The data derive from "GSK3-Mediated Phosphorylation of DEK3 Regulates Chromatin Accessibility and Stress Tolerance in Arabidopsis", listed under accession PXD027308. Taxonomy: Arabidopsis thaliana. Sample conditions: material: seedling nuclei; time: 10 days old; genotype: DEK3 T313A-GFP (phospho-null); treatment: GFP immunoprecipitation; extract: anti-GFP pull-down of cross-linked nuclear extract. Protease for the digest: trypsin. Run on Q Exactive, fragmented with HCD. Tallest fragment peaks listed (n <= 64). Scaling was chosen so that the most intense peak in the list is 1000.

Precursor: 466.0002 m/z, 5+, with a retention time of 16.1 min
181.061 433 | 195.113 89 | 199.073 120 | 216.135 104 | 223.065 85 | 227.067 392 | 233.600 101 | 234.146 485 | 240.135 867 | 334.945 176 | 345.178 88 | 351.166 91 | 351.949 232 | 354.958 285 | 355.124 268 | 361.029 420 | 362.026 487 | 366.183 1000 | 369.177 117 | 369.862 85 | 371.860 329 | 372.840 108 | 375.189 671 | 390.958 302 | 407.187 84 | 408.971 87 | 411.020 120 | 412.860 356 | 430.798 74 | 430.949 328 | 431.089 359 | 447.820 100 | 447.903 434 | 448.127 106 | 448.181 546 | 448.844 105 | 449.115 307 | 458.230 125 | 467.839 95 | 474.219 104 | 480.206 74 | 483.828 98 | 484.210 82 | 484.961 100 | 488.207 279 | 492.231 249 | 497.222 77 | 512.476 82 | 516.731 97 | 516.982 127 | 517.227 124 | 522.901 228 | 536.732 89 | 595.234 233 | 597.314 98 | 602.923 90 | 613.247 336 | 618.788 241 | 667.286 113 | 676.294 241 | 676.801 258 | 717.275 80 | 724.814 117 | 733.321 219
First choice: EDEKEETNDDKEDEKEESK - 90%
Modifications: none; Elemental formula: C91H144N24O47; Precursor mass error: +1.3 ppm; Intensity explained: 39%; Bond coverage: 8 of 18; Neutral mass: 2324.965 Da; Residues the ladder does not order: E1-E6, D10-K11, E12-D13, E14-K15, S18-K19
Fragment assignments:
  216.135 y2-H2O
  227.067 b2-H2O
  234.146 y2
  345.178 y3-H2O
  366.183 y6-H2O²⁺
  375.189 y6²⁺
  412.860 y10³⁺
  474.219 y4-H2O
  484.210 b4-H2O
  488.207 b8²⁺
  492.231 y4
  497.222 y8²⁺
  522.901 y13³⁺
  613.247 b5-H2O
  618.788 y10²⁺
  667.286 b11²⁺
  676.294 y11²⁺
  676.801 y11²⁺+i
  724.814 y12-NH3²⁺
  733.321 y12²⁺